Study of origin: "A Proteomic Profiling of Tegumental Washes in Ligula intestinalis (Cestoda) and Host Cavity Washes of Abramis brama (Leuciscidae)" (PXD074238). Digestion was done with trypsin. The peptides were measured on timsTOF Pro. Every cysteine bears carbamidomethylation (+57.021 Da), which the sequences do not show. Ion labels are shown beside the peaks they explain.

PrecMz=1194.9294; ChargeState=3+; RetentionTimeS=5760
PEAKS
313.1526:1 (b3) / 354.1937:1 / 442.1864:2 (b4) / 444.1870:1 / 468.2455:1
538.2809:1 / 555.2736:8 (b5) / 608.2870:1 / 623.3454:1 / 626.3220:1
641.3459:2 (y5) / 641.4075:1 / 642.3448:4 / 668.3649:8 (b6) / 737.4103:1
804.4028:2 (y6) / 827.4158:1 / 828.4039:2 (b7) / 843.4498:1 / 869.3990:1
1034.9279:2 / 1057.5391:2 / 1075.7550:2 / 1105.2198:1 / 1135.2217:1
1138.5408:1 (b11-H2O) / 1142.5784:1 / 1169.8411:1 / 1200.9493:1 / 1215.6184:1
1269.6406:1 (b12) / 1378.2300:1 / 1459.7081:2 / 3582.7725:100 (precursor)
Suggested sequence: SPQELLCGASLISDEWILTAAHCILYPPWNK (0.90)
Modified residues: only the fixed ones | Calculated monoisotopic mass: 3581.7687 Da | Precursor error: -0.6 ppm | Share of listed intensity explained: 78% | Precursor neutral mass: 3581.766 Da | Order not fixed by the main ion series: S1-Q3, G8-I12, S13-L25, P27-K31